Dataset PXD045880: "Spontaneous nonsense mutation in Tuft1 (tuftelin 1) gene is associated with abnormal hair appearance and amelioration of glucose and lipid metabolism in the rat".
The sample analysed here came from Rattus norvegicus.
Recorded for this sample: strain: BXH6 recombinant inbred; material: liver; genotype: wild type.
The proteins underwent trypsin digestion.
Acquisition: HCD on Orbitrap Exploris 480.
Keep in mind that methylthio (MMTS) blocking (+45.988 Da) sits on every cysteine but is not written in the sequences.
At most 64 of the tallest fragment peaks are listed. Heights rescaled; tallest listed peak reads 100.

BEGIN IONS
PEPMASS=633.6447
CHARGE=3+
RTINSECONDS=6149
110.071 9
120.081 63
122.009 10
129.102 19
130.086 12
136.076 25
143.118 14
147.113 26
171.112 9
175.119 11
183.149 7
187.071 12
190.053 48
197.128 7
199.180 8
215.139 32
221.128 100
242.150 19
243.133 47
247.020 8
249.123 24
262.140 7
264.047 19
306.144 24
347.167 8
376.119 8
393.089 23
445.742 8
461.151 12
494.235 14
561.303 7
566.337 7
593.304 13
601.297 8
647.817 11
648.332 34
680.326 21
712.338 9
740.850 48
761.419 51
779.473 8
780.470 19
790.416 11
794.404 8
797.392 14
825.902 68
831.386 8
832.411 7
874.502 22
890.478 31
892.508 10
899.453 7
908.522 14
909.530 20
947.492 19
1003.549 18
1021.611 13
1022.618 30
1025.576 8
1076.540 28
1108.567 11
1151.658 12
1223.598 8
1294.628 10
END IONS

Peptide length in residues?
17 residues in total.

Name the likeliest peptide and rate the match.
1) TFGLGEADCGLRPLFEK - 99%

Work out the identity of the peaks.
221.13 a2
825.90 y15(2+)
120.08 immonium F
740.85 y13(2+)
147.11 y1
306.14 b3
249.12 b2
393.09 internal ADCG
129.10 y1-18
797.39 y14(2+)
130.09 y1-17
1108.57 y9
647.82 y11(2+)
1294.63 y11
712.34 y12(2+)
1223.60 y10

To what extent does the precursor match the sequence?
Compared with the calculated m/z (633.6428), the error amounts to +3.0 ppm.

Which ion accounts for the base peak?
The ion observed at m/z 221.128 is a2. It represents the first 2 residues (TF), charge 1+, minus CO.

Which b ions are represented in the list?
b2 and b3.

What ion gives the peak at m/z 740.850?
The peak at m/z 740.850 is the ion y13(2+), which here means the last 13 residues (GEADCGLRPLFEK), charge 2+.